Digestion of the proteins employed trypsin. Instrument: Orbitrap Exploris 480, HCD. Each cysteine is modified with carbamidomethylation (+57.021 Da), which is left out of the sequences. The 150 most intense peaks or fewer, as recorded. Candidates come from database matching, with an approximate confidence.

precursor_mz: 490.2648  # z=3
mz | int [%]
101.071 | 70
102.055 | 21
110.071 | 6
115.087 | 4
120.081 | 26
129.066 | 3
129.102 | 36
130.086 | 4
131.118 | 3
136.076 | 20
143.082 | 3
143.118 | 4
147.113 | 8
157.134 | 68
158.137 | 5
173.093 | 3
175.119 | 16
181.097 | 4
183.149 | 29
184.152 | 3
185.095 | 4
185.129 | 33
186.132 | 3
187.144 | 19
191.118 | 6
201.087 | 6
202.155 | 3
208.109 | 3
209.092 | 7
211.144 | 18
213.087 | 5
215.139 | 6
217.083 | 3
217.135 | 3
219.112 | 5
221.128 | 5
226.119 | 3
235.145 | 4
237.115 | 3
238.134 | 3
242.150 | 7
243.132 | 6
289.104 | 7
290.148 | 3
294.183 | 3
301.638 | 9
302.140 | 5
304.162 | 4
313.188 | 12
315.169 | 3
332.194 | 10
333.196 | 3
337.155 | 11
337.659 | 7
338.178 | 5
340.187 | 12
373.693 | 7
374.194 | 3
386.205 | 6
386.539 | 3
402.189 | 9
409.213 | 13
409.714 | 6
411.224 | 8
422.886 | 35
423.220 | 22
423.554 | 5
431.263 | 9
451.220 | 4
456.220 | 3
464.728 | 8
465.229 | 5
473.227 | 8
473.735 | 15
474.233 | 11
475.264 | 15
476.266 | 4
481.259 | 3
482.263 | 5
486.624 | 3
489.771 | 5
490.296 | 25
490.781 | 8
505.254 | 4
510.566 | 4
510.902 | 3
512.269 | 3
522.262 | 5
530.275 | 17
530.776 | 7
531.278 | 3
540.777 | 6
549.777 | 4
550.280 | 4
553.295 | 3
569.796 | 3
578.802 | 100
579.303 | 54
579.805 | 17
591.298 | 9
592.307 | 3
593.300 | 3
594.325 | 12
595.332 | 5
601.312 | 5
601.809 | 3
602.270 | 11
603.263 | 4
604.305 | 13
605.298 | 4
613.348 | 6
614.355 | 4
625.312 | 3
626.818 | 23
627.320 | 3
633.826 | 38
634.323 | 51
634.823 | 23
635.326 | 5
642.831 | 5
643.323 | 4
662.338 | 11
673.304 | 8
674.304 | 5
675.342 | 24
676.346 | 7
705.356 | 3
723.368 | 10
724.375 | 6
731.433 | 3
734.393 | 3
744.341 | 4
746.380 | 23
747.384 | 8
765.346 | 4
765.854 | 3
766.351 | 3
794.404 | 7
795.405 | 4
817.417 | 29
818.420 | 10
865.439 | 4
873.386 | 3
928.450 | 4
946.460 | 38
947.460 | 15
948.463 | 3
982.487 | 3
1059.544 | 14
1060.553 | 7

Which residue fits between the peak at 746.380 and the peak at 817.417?
Measured gap 71.037 versus residue mass 71.037: a match to alanine (A).

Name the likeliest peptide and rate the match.
#1 ALQPLEAAAEGKDR (confidence 99%)

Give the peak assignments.
175.119,y1+ +R
290.148,y2+ +D
475.264,y4+ +GK
238.134,y4++
604.305,y5+ +E
675.342,y6+ +A
338.178,y6++
746.380,y7+ +A
373.693,y7++
817.417,y8+ +A
409.213,y8++
946.460,y9+ +E
473.735,y9++
1059.544,y10+ +L
530.275,y10++
578.802,y11++ +P
386.205,y11+++
642.831,y12++ +Q
185.129,b2+ +AL
313.188,b3+ +Q
928.450,y9-H2O+
464.728,y9-H2O++
569.796,y11-H2O++
633.826,y12-H2O++
634.323,y12-NH3++
157.134,a2+
115.087,int. AA-CO
143.082,int. AA
173.093,int. EA-CO
183.149,int. PL-CO
201.087,int. EA
211.144,int. PL
215.139,int. LE-CO
226.119,int. QP
242.150,int. LQ
243.132,int. LE
315.169,int. EGK
340.187,int. PLE
411.224,int. PLEA
482.263,int. PLEAA
553.295,int. PLEAAA
101.071,immonium Q
102.055,immonium E
158.137,a2+ isotope
184.152,int. PL-CO isotope
186.132,b2+ isotope
374.194,y7++ isotope
386.539,y11+++ isotope
409.714,y8++ isotope
465.229,y9-H2O++ isotope
474.233,y9++ isotope
476.266,y4+ isotope
530.776,y10++ isotope
531.278,y10++ 2nd isotope
579.303,y11++ isotope
579.805,y11++ 2nd isotope
634.823,y12-NH3++ isotope
635.326,y12-NH3++ 2nd isotope
676.346,y6+ isotope
747.384,y7+ isotope
818.420,y8+ isotope
947.460,y9+ isotope
948.463,y9+ 2nd isotope
1060.553,y10+ isotope